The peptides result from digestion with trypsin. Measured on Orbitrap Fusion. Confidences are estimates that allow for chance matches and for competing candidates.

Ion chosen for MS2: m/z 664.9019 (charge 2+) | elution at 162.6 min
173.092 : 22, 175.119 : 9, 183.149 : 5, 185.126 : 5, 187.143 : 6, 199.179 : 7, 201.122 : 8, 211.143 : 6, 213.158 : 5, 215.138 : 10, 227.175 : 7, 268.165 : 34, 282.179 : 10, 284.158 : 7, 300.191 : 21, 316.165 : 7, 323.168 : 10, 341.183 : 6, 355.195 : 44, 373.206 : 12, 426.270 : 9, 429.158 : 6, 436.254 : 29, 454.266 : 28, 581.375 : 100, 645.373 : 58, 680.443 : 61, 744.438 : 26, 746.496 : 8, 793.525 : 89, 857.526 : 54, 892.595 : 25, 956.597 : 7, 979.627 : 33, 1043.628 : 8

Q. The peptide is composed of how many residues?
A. It contains 12 residues.

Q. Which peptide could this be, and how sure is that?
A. ATLSVIVPILM[+15.9949]R
Assignment confidence: 0.99

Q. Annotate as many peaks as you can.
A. 173.092 (b_2); 175.119 (y_1); 268.165 (b_3-H2O); 282.179 (int LSV-H2O); 300.191 (int LSV); 355.195 (b_4-H2O); 373.206 (b_4); 454.266 (b_5-H2O); 581.375 (y_5-CH4SO); 645.373 (y_5); 680.443 (y_6-CH4SO); 744.438 (y_6); 793.525 (y_7-CH4SO); 857.526 (y_7); 892.595 (y_8-CH4SO); 956.597 (y_8); 979.627 (y_9-CH4SO); 1043.628 (y_9)

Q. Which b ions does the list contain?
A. b2 and b4.